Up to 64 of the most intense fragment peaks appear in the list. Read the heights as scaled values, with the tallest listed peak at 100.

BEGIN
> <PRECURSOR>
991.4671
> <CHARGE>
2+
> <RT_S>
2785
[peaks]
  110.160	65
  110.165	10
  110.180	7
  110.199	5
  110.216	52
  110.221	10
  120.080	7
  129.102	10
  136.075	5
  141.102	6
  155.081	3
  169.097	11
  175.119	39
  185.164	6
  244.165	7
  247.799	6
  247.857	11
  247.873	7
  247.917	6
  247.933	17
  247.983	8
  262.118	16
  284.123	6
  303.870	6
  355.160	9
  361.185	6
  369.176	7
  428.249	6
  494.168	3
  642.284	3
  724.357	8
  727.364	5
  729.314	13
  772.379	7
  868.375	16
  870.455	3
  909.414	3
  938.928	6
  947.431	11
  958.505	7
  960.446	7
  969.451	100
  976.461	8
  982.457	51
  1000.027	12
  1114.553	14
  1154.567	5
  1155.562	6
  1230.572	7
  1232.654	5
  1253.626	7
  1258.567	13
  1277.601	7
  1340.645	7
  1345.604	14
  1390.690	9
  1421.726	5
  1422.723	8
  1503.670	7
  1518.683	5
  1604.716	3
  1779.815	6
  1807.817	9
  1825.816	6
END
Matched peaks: none made
Putative peptide: no peptide assigned
Precursor neutral mass: 1980.920 Da

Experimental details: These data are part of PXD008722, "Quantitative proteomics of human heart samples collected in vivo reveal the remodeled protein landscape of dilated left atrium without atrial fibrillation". Organism(s): Homo sapiens. Experimental condition: material: right atrium biopsy; clinical group: mitral valve regurgitation; fraction: 12. Protease: trypsin. Acquisition details: instrument Q Exactive, fragmentation HCD.